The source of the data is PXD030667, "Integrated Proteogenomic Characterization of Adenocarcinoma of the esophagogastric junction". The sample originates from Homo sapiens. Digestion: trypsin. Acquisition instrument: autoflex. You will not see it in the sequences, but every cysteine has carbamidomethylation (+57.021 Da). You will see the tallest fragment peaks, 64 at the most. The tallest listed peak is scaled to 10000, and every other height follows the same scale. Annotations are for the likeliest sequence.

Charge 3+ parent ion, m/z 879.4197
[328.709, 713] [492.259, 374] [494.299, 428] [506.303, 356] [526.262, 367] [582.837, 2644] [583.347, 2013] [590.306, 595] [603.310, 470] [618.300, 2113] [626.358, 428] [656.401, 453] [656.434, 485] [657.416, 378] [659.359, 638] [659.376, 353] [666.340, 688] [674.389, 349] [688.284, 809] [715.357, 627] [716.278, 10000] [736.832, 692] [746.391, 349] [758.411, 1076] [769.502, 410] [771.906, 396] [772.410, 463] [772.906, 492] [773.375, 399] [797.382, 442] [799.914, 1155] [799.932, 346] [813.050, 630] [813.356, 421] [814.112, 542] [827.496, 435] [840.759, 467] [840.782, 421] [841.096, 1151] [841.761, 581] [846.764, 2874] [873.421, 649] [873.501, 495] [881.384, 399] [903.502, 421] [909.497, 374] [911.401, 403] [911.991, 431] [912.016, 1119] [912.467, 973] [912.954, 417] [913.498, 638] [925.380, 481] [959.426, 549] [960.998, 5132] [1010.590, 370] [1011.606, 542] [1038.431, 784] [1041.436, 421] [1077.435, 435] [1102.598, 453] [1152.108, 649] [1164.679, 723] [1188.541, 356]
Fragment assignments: y6(2+) 328.709; y12(2+) 582.837; b6-H3PO4 618.300; y6 656.401; y13(2+) 666.340; a6 688.284; b7-H3PO4 715.357; b6 716.278; y7 769.502; y16(2+) 799.914; precursor-H3PO4(3+) 846.764; precursor-H2O(3+) 873.421; y19-H3PO4(2+) 912.016; y18(2+) 912.467; y19(2+) 960.998; y10 1010.590; b9 1038.431; b10-H2O 1077.435; y12 1164.679
Best hit: APS(+79.97)PPWPPQGPLS(+79.97)PGPGSLPLSIAR (strong, 90%)
Matched intensity: 58%
Bonds covered: 8 of 24
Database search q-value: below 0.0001
Protein: Myelin regulatory factor (MYRF, Q9Y2G1)
Position in protein: 292-316
Protein's organism: Homo sapiens
Observed mass: 2635.237 Da
Residues whose order the peaks leave open: A1-W6, P8-Q9, G10-L12, P14-G15, P16-S18, P20-R25